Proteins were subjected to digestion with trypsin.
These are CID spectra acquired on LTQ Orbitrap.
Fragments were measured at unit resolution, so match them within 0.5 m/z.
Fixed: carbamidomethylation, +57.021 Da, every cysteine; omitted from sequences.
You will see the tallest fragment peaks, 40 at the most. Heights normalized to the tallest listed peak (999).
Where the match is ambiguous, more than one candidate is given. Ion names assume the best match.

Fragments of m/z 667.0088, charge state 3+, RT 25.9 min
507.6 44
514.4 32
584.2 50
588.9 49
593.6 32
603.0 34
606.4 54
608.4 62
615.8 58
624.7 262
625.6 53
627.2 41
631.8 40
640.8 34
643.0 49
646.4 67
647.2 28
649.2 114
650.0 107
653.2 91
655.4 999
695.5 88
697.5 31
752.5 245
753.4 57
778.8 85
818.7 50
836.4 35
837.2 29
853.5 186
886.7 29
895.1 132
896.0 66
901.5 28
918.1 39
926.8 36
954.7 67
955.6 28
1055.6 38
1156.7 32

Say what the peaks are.
y6 at 608.4; b12(2+) at 624.7; b13(2+) at 653.2; y7 at 695.5; y8 at 752.5; y8 isotope at 753.4; y9 at 853.5; y10 at 954.7; y10 isotope at 955.6; y11 at 1055.6; y12 at 1156.7

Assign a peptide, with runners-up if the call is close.
AKKPMATDTTTTGSTTTGTK
Confidence in the match: confident, 99%
Competing matches: none close

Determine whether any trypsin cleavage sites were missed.
1 (after K2).

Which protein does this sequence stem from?
Homeobox protein YbgS (DLJ82_5842, A0A2Z4YTB7, Rhizobium leguminosarum), residues 49 to 68 (not unique: other genes encoding it, 2).

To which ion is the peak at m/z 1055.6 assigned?
m/z 1055.6 is identified as y11, representing the last 11 residues (TTTGSTTTGTK), charge 1+.